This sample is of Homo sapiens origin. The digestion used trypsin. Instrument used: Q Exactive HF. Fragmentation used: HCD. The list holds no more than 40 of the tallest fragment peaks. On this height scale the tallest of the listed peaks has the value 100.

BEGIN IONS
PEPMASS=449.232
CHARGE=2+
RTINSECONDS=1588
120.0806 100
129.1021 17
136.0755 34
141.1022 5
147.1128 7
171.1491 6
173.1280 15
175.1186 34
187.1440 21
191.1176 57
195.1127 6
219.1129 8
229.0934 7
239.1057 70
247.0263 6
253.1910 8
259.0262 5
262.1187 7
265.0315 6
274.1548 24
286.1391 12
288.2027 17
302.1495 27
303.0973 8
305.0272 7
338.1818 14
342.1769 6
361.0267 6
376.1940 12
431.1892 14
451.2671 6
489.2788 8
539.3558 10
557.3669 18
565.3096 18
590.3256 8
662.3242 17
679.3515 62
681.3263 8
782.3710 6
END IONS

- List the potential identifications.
  AFNNIYR, probability 0.99

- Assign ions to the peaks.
  120.0806: imm(F)
136.0755: imm(Y)
175.1186: y1
191.1176: a2
219.1129: b2
229.0934: internal NN
262.1187: internal FN
338.1818: y2
342.1769: internal NNI
451.2671: y3
565.3096: y4
662.3242: y5-NH3
679.3515: y5

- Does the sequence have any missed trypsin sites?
  No.

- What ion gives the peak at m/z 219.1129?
  m/z 219.1129 is assigned as b2, that is, the first 2 residues (AF), charge 1+.

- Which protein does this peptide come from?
  DNA-dependent protein kinase catalytic subunit (PRKDC, P78527), residues 1081 to 1087.